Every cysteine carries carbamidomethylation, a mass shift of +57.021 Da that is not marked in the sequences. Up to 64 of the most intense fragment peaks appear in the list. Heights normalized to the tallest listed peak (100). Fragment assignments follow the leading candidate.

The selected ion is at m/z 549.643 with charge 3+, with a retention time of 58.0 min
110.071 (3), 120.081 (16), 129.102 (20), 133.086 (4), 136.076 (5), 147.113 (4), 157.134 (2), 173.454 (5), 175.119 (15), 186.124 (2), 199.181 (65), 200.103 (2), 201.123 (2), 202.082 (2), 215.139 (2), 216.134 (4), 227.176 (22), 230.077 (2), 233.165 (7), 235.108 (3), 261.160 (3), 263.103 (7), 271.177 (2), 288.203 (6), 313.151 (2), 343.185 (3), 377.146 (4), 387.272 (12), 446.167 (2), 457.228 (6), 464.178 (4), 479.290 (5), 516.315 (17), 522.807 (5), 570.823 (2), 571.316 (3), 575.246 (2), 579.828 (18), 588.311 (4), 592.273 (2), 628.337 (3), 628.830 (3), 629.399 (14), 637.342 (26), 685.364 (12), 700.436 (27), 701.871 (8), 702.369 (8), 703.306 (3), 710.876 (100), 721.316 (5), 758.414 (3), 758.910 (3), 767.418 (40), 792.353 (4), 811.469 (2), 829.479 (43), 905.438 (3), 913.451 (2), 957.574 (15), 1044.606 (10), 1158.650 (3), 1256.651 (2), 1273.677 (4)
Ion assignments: 710.88 y12²⁺, 199.18 a2, 829.48 y7, 767.42 y13²⁺, 700.44 y6, 637.34 y11²⁺, 227.18 b2, 579.83 y10²⁺, 516.32 y4, 120.08 imm(F), 175.12 y1, 957.57 y8, 629.40 y5, 387.27 y3, 1044.61 y9, 702.37 y12-NH3²⁺, 701.87 y12-H2O²⁺, 263.10 internal FD, 233.17 internal LF-CO, 288.20 y2, 479.29 y8²⁺, 522.81 y9²⁺, 216.13 internal SK, 377.15 internal FDN, 1273.68 y11, 464.18 internal FDNS, 1158.65 y10, 758.91 y13-NH3²⁺, 571.32 y10-NH3²⁺, 758.41 y13-H2O²⁺, 261.16 internal LF, 628.83 y11-NH3²⁺, 235.11 internal FD-CO, 628.34 y11-H2O²⁺, 202.08 internal NS, 271.18 y2-NH3, 811.47 y7-H2O, 1256.65 y11-NH3, 230.08 internal DN, 570.82 y10-H2O²⁺
Best hit: ILFDNSKEALEVIR
Est. probability: 99%
PTMs: none
Share of listed intensity explained: 84%
Bond coverage: 13 of 13
Protein's organism: Sulfurospirillum multivorans
Measured neutral mass: 1645.907 Da

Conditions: Species in the dataset: Sulfurospirillum multivorans and Sulfurospirillum cavolei NBRC 109482. Conditions of this sample: material: cells; extract: crude extract, short SDS gel cleanup. For digestion, trypsin was used. Precursors were fragmented using HCD; instrument: Orbitrap Fusion.